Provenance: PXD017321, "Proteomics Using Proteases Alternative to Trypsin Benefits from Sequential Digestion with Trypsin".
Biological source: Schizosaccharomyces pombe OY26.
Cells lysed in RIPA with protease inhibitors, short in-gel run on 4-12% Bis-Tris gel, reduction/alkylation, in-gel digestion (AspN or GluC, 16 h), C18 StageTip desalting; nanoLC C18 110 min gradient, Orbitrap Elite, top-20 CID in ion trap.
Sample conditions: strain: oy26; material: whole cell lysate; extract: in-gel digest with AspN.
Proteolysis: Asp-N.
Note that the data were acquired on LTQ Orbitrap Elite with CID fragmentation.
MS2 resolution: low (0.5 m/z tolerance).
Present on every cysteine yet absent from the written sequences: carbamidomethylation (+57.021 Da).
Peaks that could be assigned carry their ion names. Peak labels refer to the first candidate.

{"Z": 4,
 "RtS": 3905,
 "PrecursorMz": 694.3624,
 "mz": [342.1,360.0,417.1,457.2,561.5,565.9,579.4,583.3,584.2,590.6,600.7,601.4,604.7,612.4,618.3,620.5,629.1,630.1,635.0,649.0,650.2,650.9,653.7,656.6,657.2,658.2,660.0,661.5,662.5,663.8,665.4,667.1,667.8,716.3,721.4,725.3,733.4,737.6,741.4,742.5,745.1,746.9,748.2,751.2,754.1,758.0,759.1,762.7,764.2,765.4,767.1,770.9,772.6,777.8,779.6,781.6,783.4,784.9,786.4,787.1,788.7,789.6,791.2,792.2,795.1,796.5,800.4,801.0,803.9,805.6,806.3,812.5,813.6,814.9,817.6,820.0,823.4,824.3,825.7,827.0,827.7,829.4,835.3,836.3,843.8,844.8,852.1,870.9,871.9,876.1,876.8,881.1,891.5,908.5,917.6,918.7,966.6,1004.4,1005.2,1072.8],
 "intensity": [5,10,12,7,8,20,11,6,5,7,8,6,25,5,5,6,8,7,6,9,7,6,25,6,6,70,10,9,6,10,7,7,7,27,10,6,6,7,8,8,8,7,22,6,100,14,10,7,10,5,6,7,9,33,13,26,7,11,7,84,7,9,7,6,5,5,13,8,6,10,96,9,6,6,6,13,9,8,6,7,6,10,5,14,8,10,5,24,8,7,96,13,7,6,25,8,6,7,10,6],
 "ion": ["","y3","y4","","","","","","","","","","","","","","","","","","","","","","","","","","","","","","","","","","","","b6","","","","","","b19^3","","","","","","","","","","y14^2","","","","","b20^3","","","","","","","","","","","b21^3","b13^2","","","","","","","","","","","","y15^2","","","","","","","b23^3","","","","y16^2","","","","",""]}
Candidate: [Acetyl]-TNNLKKTVYLIRHGQAQHNVGPDE [0.98]
Calculated mass: 2773.4260 Da; Share of listed intensity explained: 35%; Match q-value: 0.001; Source protein: Probable phosphatase SPAC5H10.03 (SPAC5H10.03, Q09676); Taxon: Schizosaccharomyces pombe; Observed mass: 2773.420 Da